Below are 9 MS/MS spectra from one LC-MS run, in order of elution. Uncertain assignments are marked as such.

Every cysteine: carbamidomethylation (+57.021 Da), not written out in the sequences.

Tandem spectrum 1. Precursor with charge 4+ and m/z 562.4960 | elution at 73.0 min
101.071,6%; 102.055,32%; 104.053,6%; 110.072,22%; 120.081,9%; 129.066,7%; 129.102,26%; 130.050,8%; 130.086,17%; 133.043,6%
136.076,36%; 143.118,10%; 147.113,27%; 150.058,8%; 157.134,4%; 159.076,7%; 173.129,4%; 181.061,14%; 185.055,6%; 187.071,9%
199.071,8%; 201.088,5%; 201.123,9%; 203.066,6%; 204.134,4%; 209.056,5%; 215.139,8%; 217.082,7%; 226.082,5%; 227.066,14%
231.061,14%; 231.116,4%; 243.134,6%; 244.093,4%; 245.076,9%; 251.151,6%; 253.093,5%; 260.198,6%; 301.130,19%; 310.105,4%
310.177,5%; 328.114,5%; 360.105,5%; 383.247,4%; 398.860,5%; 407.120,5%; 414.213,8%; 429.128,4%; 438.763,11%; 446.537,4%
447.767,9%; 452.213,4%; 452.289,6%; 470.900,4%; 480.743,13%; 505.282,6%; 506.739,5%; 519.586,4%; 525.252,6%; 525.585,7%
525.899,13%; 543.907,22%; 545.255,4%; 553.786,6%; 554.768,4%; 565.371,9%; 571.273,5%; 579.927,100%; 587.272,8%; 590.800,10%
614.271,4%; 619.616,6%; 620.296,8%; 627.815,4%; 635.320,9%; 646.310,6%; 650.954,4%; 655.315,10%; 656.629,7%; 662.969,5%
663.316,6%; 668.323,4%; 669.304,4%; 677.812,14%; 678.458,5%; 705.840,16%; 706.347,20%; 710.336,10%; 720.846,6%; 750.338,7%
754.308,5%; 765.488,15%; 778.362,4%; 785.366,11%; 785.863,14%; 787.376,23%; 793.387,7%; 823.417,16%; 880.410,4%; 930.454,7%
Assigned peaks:
| m/z | ion |
|---|---|
| 147.113 | y1+ +K |
| 260.198 | y2+ +I |
| 635.320 | y5+ +SCQ |
| 706.347 | y6+ +A |
| 793.387 | y7+ +S |
| 930.454 | y8+ +H |
| 590.800 | y10++ +HL |
| 655.315 | y11++ +E |
| 705.840 | y12++ +T |
| 470.900 | y12+++ |
| 787.376 | y13++ +Y |
| 525.252 | y13+++ |
| 880.410 | y15++ +GE |
| 587.272 | y15+++ |
| 244.093 | b2+ +EN |
| 129.102 | y1-H2O+ |
| 130.086 | y1-NH3+ |
| 646.310 | y11-H2O++ |
| 778.362 | y13-H2O++ |
| 226.082 | b2-H2O+ |
| 227.066 | b2-NH3+ |
| 102.055 | a1+ |
| 101.071 | imm Q |
| 110.072 | imm H |
| 133.043 | imm C(cam) |
| 136.076 | imm Y |
| 525.585 | y13+++ iso1 |
Top candidate: ENEN[Deamidated]GEYTEHLHSASCQIK
Confidence: 80%
Runners-up: EN[Deamidated]ENGEYTEHLHSASCQIK (prob. 15%)
Localization is not certain.
Taxon: Homo sapiens
Observed mass: 2245.955 Da

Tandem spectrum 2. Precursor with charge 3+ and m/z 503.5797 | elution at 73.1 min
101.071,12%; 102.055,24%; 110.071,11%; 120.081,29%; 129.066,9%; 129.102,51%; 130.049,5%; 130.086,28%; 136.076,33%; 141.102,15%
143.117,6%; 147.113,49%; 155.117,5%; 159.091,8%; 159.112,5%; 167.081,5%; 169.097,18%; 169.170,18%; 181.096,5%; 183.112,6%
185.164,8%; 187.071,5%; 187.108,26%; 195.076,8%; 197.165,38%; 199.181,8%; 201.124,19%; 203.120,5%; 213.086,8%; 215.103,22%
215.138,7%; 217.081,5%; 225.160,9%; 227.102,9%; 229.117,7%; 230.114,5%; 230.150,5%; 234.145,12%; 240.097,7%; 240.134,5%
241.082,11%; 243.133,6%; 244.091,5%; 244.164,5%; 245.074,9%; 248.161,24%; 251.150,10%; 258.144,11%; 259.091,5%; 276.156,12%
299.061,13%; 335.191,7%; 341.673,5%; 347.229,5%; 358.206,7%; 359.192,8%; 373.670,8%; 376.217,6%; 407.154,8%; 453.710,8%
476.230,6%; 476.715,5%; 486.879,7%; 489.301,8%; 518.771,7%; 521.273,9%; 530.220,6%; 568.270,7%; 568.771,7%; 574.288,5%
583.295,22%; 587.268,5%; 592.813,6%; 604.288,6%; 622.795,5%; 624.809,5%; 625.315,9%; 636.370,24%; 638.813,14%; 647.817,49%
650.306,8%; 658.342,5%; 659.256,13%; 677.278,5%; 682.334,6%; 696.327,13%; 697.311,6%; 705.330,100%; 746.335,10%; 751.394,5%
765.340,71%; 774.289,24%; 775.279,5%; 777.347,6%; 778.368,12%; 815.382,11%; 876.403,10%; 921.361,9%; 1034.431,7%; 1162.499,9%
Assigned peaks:
| m/z | ion |
|---|---|
| 147.113 | y1+ +K |
| 248.161 | y2+ +T |
| 376.217 | y3+ +Q |
| 489.301 | y4+ +L |
| 636.370 | y5+ +F |
| 751.394 | y6+ +N[Deamidated] |
| 518.771 | y8++ +RE |
| 583.295 | y9++ +E |
| 647.817 | y10++ +E |
| 705.330 | y11++ +D |
| 215.103 | b2+ +VD |
| 129.102 | y1-H2O+ |
| 130.086 | y1-NH3+ |
| 230.150 | y2-H2O+ |
| 358.206 | y3-H2O+ |
| 359.192 | y3-NH3+ |
| 574.288 | y9-H2O++ |
| 638.813 | y10-H2O++ |
| 696.327 | y11-H2O++ |
| 187.108 | a2+ |
| 530.220 | int. DEER |
| 101.071 | imm Q |
| 102.055 | imm E |
| 120.081 | imm F |
Top candidate: VDEEREN[Deamidated]FLQTK
Confidence: 99%
Taxon: Homo sapiens
Observed mass: 1507.717 Da

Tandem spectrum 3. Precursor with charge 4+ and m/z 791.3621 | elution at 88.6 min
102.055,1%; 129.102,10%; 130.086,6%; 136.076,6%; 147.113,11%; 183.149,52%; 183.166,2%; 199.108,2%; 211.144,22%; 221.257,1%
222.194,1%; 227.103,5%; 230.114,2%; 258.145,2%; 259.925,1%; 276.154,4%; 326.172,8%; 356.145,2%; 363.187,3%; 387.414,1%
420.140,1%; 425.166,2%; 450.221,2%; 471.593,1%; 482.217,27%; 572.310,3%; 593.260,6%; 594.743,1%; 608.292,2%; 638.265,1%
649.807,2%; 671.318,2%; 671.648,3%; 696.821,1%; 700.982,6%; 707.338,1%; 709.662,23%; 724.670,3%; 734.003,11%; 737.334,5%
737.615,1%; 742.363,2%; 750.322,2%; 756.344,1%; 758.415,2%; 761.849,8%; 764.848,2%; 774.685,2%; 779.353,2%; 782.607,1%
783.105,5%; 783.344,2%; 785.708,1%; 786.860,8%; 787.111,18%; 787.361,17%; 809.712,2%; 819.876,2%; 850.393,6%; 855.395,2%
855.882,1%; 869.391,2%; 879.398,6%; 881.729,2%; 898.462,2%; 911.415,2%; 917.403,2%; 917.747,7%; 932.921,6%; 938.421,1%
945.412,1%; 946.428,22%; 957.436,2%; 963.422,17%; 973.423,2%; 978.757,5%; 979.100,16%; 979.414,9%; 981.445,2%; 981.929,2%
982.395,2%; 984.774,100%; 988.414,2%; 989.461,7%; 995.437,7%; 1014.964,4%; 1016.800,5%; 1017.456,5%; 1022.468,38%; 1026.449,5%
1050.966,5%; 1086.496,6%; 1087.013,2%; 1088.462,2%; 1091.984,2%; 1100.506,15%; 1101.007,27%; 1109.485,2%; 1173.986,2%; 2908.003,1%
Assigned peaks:
| m/z | ion |
|---|---|
| 147.113 | y1+ +K |
| 276.154 | y2+ +E |
| 363.187 | y3+ +S |
| 450.221 | y4+ +S |
| 608.292 | y6+ +SA |
| 737.334 | y7+ +E |
| 963.422 | y9+ +PE |
| 482.217 | y9++ |
| 761.849 | y14++ |
| 932.921 | y17++ +NLD |
| 989.461 | y18++ +L |
| 850.393 | y23+++ |
| 879.398 | y24+++ +S |
| 917.403 | y25+++ +N |
| 946.428 | y26+++ +S |
| 984.774 | y27+++ +D |
| 211.144 | b2+ +PL |
| 326.172 | b3+ +D |
| 593.260 | b11++ |
| 649.807 | b12++ +L |
| 1022.468 | b18++ |
| 1050.966 | b19++ +G |
| 700.982 | b19+++ |
| 1100.506 | b20++ +V |
| 734.003 | b20+++ |
| 129.102 | y1-H2O+ |
| 130.086 | y1-NH3+ |
| 258.145 | y2-H2O+ |
| 945.412 | y9-H2O+ |
| 938.421 | b9-H2O+ |
| 1091.984 | b20-NH3++ |
| 183.149 | a2+ |
| 786.860 | precursor-H2O++++ |
| 787.111 | precursor-NH3++++ |
| 199.108 | int. PE-CO |
| 227.103 | int. PE |
| 356.145 | int. PEE |
| 102.055 | imm E |
| 787.361 | precursor-NH3++++ iso1 |
| 1101.007 | b20++ iso1 |
Top candidate: PLDSNSGERNDLNLDRSCGVPEESASSEK
Confidence: 99%
Taxon: Homo sapiens
Observed mass: 3161.419 Da

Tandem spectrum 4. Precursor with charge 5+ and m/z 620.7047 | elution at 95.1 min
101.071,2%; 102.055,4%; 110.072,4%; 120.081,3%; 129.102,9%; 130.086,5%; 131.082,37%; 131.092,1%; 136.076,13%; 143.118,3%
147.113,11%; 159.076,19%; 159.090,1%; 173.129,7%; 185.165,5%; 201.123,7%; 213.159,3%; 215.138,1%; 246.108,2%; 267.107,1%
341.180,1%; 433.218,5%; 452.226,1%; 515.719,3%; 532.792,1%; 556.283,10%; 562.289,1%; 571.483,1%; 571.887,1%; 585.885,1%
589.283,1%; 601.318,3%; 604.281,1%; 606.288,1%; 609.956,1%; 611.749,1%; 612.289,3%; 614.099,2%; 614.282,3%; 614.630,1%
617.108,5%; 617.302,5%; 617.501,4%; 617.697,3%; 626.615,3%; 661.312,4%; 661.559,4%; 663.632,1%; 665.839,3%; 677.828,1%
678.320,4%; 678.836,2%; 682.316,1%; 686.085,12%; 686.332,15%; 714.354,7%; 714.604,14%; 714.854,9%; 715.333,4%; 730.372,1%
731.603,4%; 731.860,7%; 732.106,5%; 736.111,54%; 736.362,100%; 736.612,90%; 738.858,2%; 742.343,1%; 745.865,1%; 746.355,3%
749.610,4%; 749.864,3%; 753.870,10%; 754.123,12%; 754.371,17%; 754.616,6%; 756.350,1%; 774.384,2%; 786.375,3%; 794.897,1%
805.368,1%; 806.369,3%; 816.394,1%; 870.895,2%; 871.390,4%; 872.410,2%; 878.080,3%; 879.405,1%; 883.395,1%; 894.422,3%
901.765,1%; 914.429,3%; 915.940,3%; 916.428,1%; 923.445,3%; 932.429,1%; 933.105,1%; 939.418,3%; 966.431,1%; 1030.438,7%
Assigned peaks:
| m/z | ion |
|---|---|
| 147.113 | y1+ +K |
| 556.283 | y9++ |
| 677.828 | y11++ +NE |
| 452.226 | y11+++ |
| 742.343 | y12++ +E |
| 806.369 | y13++ +Q |
| 870.895 | y14++ +E |
| 939.418 | y15++ +H |
| 626.615 | y15+++ |
| 715.333 | y17+++ +HE |
| 914.429 | y22+++ |
| 159.076 | b2+ +SA |
| 246.108 | b3+ +S |
| 129.102 | y1-H2O+ |
| 130.086 | y1-NH3+ |
| 612.289 | y10-NH3++ |
| 341.180 | b4-H2O+ |
| 736.362 | b13-NH3++ |
| 131.082 | a2+ |
| 617.108 | precursor-H2O^5 |
| 617.302 | precursor-NH3^5 |
| 101.071 | imm Q |
| 102.055 | imm E |
| 110.072 | imm H |
| 136.076 | imm Y |
| 131.092 | y1-NH3+ iso1 |
| 617.501 | precursor-NH3^5 iso1 |
| 617.697 | precursor-NH3^5 iso2 |
| 871.390 | y14++ iso1 |
Top candidate: SASLVTRQIHEHEQENELREQMSGYK
Confidence: 90%
Taxon: Homo sapiens
Observed mass: 3098.487 Da

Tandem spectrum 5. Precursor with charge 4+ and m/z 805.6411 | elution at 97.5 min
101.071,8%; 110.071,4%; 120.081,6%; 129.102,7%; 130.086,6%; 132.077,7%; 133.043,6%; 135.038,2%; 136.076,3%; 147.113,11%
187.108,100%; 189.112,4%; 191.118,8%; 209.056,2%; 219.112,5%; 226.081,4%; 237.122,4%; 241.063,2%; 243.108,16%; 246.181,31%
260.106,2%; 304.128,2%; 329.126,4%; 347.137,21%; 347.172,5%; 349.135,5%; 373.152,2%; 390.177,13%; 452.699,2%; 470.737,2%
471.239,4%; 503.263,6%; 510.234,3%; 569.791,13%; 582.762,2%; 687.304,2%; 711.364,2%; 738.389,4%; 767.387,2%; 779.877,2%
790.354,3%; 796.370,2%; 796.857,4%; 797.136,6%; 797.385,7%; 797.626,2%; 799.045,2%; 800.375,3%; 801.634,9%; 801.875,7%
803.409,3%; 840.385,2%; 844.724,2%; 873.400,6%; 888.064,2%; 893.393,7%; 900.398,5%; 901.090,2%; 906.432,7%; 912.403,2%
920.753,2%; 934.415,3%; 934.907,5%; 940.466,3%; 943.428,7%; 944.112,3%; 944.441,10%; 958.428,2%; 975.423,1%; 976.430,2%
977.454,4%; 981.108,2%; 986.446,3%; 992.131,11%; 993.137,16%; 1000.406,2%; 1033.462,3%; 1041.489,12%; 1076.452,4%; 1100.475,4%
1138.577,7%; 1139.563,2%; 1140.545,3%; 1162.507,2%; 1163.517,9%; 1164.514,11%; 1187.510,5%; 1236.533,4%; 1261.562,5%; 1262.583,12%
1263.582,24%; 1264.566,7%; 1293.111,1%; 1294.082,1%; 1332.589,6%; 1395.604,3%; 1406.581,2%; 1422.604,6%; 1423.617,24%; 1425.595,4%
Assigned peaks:
| m/z | ion |
|---|---|
| 147.113 | y1+ +K |
| 246.181 | y2+ +V |
| 803.409 | y7+ |
| 940.466 | y8+ +H |
| 470.737 | y8++ |
| 1138.577 | y10+ +PT |
| 569.791 | y10++ |
| 711.364 | y13++ +SPV |
| 873.400 | y23+++ |
| 906.432 | y24+++ +V |
| 944.112 | y25+++ +I |
| 993.137 | y26+++ +F |
| 243.108 | b2+ +NQ |
| 390.177 | b3+ +F |
| 503.263 | b4+ +I |
| 943.428 | b16++ |
| 1041.489 | b18++ +PV |
| 1140.545 | b20++ +PT |
| 844.724 | b22+++ +HD |
| 920.753 | b24+++ +EV |
| 992.131 | b26+++ +VD |
| 129.102 | y1-H2O+ |
| 130.086 | y1-NH3+ |
| 226.081 | b2-NH3+ |
| 373.152 | b3-NH3+ |
| 1395.604 | b12-H2O+ |
| 934.415 | b16-H2O++ |
| 934.907 | b16-NH3++ |
| 101.071 | imm Q |
| 110.071 | imm H |
| 120.081 | imm F |
Top candidate: NQFIVSHSENQERNDSPVPTHDEVVDVK
Confidence: 90%
Taxon: Homo sapiens
Observed mass: 3218.535 Da

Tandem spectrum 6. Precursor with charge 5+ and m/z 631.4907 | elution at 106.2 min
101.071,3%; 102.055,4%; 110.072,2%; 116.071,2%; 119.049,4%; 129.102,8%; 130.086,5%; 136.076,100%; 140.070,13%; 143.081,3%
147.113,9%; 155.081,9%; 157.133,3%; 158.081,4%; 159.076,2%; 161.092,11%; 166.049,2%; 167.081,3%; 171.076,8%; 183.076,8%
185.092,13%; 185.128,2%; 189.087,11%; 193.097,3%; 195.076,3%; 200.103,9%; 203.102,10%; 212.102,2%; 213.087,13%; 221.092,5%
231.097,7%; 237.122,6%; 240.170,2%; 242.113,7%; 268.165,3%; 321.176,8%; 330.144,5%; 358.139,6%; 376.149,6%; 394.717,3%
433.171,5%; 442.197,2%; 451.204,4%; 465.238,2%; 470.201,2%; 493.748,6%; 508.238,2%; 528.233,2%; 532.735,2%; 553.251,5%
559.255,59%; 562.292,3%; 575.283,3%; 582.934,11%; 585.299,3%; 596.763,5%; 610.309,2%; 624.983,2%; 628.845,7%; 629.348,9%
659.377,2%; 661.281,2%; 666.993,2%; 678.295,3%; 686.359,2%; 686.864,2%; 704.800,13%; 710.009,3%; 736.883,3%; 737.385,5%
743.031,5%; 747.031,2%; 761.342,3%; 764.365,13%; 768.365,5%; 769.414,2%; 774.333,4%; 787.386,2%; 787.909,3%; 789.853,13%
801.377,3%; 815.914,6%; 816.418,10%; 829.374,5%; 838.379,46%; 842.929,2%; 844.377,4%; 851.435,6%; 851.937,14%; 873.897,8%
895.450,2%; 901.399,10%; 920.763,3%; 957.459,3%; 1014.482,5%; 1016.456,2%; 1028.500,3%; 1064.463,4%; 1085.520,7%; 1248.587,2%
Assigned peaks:
| m/z | ion |
|---|---|
| 147.113 | y1+ +K |
| 321.176 | y3+ +SS |
| 161.092 | y3++ |
| 528.233 | y9++ |
| 596.763 | y10++ +H |
| 661.281 | y11++ +E |
| 704.800 | y12++ +S |
| 470.201 | y12+++ |
| 761.342 | y13++ +I |
| 789.853 | y14++ +G |
| 838.379 | y15++ +P |
| 559.255 | y15+++ |
| 873.897 | y16++ +A |
| 582.934 | y16+++ |
| 920.763 | y26+++ |
| 231.097 | b2+ +ET |
| 129.102 | y1-H2O+ |
| 130.086 | y1-NH3+ |
| 829.374 | y15-H2O++ |
| 213.087 | b2-H2O+ |
| 376.149 | b3-H2O+ |
| 433.171 | b4-H2O+ |
| 102.055 | a1+ |
| 203.102 | a2+ |
| 155.081 | int. PG |
| 157.133 | int. AI-CO |
| 185.128 | int. AI |
| 193.097 | int. YG-CO |
| 221.092 | int. YG |
| 268.165 | int. PGI |
| 110.072 | imm H |
| 136.076 | imm Y |
Top candidate: ETYGGSDLREDAIAPGISEHTCMRADSSK
Confidence: 90%
Taxon: Homo sapiens
Observed mass: 3152.417 Da

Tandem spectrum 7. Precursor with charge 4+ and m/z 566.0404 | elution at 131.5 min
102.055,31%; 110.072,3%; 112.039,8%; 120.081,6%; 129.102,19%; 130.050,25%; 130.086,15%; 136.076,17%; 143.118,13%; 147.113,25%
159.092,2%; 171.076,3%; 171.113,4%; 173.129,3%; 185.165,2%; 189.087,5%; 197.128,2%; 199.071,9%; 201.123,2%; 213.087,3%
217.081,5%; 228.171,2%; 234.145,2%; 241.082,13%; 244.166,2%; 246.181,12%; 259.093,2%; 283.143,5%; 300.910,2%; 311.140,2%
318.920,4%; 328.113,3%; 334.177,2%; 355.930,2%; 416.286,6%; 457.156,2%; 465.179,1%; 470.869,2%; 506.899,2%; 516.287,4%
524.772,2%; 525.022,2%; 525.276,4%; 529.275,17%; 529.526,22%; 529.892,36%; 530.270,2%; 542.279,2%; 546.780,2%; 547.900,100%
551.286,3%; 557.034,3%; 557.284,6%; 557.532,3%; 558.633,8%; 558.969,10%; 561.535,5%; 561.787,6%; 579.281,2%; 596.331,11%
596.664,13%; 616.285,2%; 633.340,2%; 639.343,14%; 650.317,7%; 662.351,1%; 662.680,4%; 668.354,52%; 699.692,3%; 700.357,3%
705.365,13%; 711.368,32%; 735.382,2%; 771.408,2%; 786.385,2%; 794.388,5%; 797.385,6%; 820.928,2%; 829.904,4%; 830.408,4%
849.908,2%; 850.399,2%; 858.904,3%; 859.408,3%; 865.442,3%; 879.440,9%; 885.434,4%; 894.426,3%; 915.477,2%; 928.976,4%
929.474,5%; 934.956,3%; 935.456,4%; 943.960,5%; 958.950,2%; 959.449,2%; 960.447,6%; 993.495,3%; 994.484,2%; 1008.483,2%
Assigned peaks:
| m/z | ion |
|---|---|
| 147.113 | y1+ +K |
| 246.181 | y2+ +V |
| 173.129 | y3++ +V |
| 416.286 | y4+ +A |
| 516.287 | y9++ |
| 558.633 | y14+++ |
| 596.331 | y15+++ +L |
| 639.343 | y16+++ +E |
| 668.354 | y17+++ +S |
| 711.368 | y18+++ +E |
| 130.050 | b1+ +[Acetyl]-S |
| 259.093 | b2+ +E |
| 929.474 | b8+ |
| 958.950 | b16++ |
| 1008.483 | b17++ +V |
| 129.102 | y1-H2O+ |
| 130.086 | y1-NH3+ |
| 228.171 | y2-H2O+ |
| 241.082 | b2-H2O+ |
| 328.113 | b3-H2O+ |
| 457.156 | b4-H2O+ |
| 102.055 | a1+ |
| 561.535 | precursor-H2O++++ |
| 561.787 | precursor-NH3++++ |
| 159.092 | imm W |
| 558.969 | y14+++ iso1 |
| 596.664 | y15+++ iso1 |
| 959.449 | b16++ iso1 |
Top candidate: [Acetyl]-SESELGRKWDRCLADAVVK
Confidence: 99%
Taxon: Homo sapiens
Observed mass: 2260.132 Da

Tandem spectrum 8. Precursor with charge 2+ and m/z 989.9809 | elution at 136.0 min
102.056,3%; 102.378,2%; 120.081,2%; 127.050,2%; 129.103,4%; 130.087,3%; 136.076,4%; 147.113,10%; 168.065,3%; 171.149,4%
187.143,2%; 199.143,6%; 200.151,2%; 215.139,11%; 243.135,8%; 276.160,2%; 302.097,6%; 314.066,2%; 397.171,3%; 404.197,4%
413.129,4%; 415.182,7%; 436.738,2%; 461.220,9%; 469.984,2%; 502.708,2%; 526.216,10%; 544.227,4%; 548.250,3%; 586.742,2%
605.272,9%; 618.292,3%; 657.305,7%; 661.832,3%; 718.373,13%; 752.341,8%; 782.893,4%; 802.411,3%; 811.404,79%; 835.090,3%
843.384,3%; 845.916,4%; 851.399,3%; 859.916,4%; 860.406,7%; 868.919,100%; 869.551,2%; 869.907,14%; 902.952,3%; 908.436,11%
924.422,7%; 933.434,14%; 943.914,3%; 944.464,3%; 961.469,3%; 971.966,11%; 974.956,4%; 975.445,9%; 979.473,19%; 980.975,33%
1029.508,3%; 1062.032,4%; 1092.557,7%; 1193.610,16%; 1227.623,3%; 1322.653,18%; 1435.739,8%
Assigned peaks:
| m/z | ion |
|---|---|
| 147.113 | y1+ +K |
| 404.197 | y3+ +PC |
| 461.220 | y4+ +G |
| 548.250 | y5+ +S |
| 605.272 | y6+ +G |
| 752.341 | y7+ +F |
| 908.436 | y8+ +R |
| 979.473 | y9+ +A |
| 1092.557 | y10+ +I |
| 1193.610 | y11+ +T |
| 1322.653 | y12+ +E |
| 661.832 | y12++ |
| 1435.739 | y13+ +I |
| 718.373 | y13++ |
| 782.893 | y14++ +E |
| 811.404 | y15++ +G |
| 868.919 | y16++ +N[Deamidated] |
| 933.434 | y17++ +E |
| 243.135 | b2+ +LE |
| 415.182 | b4+ +N[Deamidated]G |
| 544.227 | b5+ +E |
| 657.305 | b6+ +I |
| 1227.623 | b11+ |
| 129.103 | y1-H2O+ |
| 130.087 | y1-NH3+ |
| 961.469 | y9-H2O+ |
| 859.916 | y16-H2O++ |
| 860.406 | y16-NH3++ |
| 397.171 | b4-H2O+ |
| 526.216 | b5-H2O+ |
| 215.139 | a2+ |
| 980.975 | precursor-H2O++ |
| 302.097 | int. EN[Deamidated]G |
| 102.056 | imm E |
| 120.081 | imm F |
Top candidate: LEN[Deamidated]GEIETIARFGSGPCK
Confidence: 99%
Taxon: Homo sapiens
Observed mass: 1977.947 Da

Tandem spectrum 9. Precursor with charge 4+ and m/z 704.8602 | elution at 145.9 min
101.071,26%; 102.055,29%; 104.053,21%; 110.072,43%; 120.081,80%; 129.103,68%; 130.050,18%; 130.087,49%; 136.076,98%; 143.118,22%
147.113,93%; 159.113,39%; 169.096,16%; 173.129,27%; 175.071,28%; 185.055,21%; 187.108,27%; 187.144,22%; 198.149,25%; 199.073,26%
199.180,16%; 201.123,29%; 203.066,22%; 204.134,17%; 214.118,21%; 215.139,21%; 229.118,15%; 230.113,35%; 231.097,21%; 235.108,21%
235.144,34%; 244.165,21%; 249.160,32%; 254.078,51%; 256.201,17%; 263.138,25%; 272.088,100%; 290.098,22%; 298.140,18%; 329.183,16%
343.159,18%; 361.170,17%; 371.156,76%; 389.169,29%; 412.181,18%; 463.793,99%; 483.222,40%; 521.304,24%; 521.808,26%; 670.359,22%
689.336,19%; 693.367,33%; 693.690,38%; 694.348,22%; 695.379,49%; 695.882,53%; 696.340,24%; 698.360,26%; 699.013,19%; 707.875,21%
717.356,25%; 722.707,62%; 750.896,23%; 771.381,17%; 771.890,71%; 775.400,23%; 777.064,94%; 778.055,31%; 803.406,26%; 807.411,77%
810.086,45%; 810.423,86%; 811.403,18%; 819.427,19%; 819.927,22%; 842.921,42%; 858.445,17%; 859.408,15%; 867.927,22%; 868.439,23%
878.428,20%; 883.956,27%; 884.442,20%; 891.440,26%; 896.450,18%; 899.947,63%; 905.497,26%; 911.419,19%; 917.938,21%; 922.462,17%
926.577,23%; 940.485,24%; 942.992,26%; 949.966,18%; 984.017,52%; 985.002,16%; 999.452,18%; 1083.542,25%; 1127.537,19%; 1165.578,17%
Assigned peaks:
| m/z | ion |
|---|---|
| 147.113 | y1+ +K |
| 926.577 | y8+ |
| 463.793 | y8++ |
| 521.304 | y9++ +D |
| 750.896 | y14++ |
| 819.427 | y15++ +H |
| 883.956 | y16++ +E |
| 940.485 | y17++ +L |
| 984.017 | y18++ +S |
| 777.064 | y21+++ +YAK |
| 810.086 | y22+++ +V |
| 203.066 | b2+ +DS |
| 290.098 | b3+ +S |
| 389.169 | b4+ +V |
| 129.103 | y1-H2O+ |
| 130.087 | y1-NH3+ |
| 215.139 | y4-NH3++ |
| 670.359 | y12-NH3++ |
| 810.423 | y15-H2O++ |
| 185.055 | b2-H2O+ |
| 272.088 | b3-H2O+ |
| 371.156 | b4-H2O+ |
| 175.071 | a2+ |
| 361.170 | a4+ |
| 102.055 | imm E |
| 110.072 | imm H |
| 136.076 | imm Y |
| 521.808 | y9++ iso1 |
| 819.927 | y15++ iso1 |
Top candidate: DSSVVYAKSLEHSGSLDDPNRISLVK
Confidence: 90%
Taxon: Homo sapiens
Observed mass: 2815.412 Da

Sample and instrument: The material is from Homo sapiens. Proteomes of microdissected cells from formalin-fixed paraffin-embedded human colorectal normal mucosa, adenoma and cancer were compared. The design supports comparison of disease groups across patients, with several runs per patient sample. Enzyme used for proteolysis: trypsin. The fragments were produced by HCD.